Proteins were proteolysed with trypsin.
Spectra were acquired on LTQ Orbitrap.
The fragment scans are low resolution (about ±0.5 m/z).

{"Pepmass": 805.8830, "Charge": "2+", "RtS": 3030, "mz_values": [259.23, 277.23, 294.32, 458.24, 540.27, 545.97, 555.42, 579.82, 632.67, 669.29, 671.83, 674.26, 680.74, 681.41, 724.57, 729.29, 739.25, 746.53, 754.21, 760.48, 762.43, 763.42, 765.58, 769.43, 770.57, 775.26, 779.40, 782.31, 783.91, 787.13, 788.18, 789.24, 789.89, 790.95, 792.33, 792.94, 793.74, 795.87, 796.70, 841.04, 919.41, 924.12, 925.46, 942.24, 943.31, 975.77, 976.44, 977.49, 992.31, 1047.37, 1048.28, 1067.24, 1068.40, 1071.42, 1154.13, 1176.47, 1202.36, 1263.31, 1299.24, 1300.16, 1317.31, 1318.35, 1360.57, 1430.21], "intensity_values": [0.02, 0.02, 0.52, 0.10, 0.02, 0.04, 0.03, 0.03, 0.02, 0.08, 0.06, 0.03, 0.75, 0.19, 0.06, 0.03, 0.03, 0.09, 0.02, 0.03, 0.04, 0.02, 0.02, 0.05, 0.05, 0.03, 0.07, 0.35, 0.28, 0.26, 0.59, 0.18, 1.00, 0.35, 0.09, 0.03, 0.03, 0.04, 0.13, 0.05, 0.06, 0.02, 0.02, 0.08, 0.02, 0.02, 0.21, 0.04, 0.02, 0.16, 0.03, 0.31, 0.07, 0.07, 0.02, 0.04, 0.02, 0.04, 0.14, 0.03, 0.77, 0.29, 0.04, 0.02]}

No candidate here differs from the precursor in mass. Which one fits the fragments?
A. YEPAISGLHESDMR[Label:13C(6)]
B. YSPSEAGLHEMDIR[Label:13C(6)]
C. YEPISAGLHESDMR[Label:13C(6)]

The answer is YSPSEAGLHEMDIR[Label:13C(6)], option B.

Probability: 0.99
Ion assignments: 1317.31 [b_12]; 680.74 [y_12²⁺]; 294.32 [y_2]; 1318.35 [b_12 iso1]; 787.13 [b_8-H2O]; 976.44 [y_8]; 1047.37 [y_9]; 1299.24 [b_12-H2O]; 796.70 [prec-H2O²⁺]; 669.29 [y_5]; 942.24 [b_9]; 1071.42 [b_10]; 919.41 [y_7]; 1360.57 [y_12]; 977.49 [y_8 iso1]; 1176.47 [y_10]; 1048.28 [y_9 iso1]; 1300.16 [b_12-H2O iso1]; 674.26 [b_7-H2O]; 1202.36 [b_11]; 540.27 [y_4]; 277.23 [y_2-NH3]; 943.31 [b_9 iso1]